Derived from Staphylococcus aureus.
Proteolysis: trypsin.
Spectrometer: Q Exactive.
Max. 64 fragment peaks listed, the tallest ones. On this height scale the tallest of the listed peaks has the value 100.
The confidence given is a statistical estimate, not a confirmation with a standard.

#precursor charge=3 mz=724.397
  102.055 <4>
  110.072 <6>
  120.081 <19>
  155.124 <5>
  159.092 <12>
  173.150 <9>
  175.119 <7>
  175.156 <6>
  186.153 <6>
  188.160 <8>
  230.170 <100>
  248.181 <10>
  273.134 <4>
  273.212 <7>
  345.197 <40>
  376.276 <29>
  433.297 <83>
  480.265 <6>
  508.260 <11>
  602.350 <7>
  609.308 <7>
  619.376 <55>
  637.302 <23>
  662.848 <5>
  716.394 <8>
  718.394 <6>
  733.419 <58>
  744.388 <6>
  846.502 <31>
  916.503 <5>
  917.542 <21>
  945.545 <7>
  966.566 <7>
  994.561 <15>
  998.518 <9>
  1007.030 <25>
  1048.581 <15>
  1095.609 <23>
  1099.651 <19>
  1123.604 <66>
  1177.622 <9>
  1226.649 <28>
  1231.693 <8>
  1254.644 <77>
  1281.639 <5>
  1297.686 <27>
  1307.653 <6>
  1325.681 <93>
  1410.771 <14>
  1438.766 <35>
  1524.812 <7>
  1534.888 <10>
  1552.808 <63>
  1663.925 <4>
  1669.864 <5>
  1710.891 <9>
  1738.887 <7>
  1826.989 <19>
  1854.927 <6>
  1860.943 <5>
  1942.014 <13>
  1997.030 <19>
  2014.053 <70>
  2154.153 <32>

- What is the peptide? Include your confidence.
  [+229.1629]-DYEK[+229.1629]EMALNWGK[+229.1629] (99%)

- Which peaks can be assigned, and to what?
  {"230.170": "intact tag", "1325.681": "b(7)+", "433.297": "y(2)+", "1254.644": "b(6)+", "1123.604": "b(5)+", "1552.808": "b(9)+", "733.419": "y(4)+", "619.376": "y(3)+", "345.197": "b(1)+", "1438.766": "b(8)+", "846.502": "y(5)+", "376.276": "y(1)+", "1226.649": "a(6)+", "1297.686": "a(7)+", "1095.609": "a(5)+", "637.302": "b(3)+", "917.542": "y(6)+", "1826.989": "y(11)+", "994.561": "b(4)+", "1048.581": "y(7)+", "1410.771": "a(8)+", "159.092": "immonium W", "508.260": "b(2)+", "1534.888": "y(9)+", "1710.891": "a(10)+", "1177.622": "y(8)+", "716.394": "y(4)-NH3+", "1524.812": "a(9)+", "1738.887": "b(10)+", "609.308": "a(3)+", "602.350": "y(3)-NH3+", "966.566": "a(4)+", "718.394": "precursor-H2O+++", "480.265": "a(2)+", "102.055": "immonium E", "1663.925": "y(10)+"}